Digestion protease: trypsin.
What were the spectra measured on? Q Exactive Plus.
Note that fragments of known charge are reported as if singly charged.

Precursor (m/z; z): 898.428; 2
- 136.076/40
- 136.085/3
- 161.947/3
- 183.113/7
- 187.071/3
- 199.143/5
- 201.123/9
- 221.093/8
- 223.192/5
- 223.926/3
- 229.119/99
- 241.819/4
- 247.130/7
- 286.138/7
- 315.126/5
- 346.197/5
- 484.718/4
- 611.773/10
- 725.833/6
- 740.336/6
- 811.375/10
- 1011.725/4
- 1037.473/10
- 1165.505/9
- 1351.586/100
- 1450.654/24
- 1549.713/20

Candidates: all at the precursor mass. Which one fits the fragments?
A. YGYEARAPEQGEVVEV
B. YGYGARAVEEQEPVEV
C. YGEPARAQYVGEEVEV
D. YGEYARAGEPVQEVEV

Final answer: A, YGYEARAPEQGEVVEV.

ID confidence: 99%
Peak identities: 247.130 y2, 346.197 y3, 221.093 b2, 740.336 b6, 811.375 b7, 1037.473 b9, 1165.505 b10, 611.773 b11(2+), 1351.586 b12, 1450.654 b13, 725.833 b13(2+), 1549.713 b14, 229.119 y2-18, 187.071 int GE, 199.143 int VV, 286.138 int GEV, 136.076 imm. Y